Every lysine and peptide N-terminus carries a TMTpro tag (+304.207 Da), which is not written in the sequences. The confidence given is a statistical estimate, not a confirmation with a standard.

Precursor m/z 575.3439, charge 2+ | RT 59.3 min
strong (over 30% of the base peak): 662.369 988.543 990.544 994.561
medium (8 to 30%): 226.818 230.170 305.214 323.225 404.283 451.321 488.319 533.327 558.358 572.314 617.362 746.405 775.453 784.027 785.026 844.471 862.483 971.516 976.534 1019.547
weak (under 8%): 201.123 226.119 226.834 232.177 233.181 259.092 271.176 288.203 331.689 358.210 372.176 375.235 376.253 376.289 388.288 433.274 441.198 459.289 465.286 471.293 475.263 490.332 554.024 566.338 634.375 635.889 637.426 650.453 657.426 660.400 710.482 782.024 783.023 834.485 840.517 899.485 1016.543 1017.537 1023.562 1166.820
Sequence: VEELSLR
Est. probability: 95%
PTMs: only the fixed ones; Formula: C44[13C]7H89N11[15N]2O16; Monoisotopic mass: 1148.6726 Da; Precursor error: +0.6 ppm; Intensity explained: 33%; Bond coverage: 5 of 6; Taxon: Bdellovibrio bacteriovorus; Residues the ladder does not order: L6-R7
Peak assignments: y2-NH3 (271.176); y2 (288.203); tag ion (305.214); y3-NH3 (358.210); internal EEL (372.176); y3 (375.235); a1 (376.289); b1 (404.283); y4-NH3 (471.293); y4 (488.319); b2 (533.327); parent-H2O++ (566.338); y5 (617.362); a3 (634.375); b3 (662.369); y6 (746.405); b4 (775.453); a5 (834.485); b5-H2O (844.471); b5 (862.483)

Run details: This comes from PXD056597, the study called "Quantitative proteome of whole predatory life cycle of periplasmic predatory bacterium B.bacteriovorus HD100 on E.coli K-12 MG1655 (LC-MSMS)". Material from Bdellovibrio bacteriovorus HD100 was analysed. Sample conditions: strain: HD100 and K-12 MG1655; material: cell pellet; genotype: wild type; medium: Ca/HEPES buffer. Cleavage enzyme: trypsin. Instrument for these spectra: Orbitrap Fusion Lumos.